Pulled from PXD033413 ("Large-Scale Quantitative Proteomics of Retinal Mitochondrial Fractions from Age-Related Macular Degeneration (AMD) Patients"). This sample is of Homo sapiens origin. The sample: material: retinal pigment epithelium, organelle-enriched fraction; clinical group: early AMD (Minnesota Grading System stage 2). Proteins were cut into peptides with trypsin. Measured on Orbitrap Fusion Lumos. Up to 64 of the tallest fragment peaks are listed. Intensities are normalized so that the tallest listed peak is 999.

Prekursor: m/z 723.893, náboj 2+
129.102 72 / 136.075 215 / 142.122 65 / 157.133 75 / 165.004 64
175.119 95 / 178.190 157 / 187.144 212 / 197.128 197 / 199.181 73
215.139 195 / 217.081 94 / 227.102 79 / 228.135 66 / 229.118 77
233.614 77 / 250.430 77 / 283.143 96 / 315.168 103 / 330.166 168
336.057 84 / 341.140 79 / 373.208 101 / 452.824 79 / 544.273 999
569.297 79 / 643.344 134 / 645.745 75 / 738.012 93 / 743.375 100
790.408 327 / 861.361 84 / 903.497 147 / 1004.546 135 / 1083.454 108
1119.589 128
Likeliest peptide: LTLDTIFVPNT[+27.9949]GK [0.85]; alternatively something unlisted [0.15]
Modifications: formylation on T11
Bonds covered: 7 of 12
Order not fixed by the main ion series: L1-T2, P9-K13
Peaks accounted for:
y1-H2O+: 129.102
a2+: 187.144
b2-H2O+: 197.128
b2+: 215.139
int DT: 217.081
int LD: 229.118
y3-H2O+: 315.168
int TLD: 330.166
y5+: 544.273
y6+: 643.344
y7+: 790.408
y8+: 903.497
y9+: 1004.546
y10+: 1119.589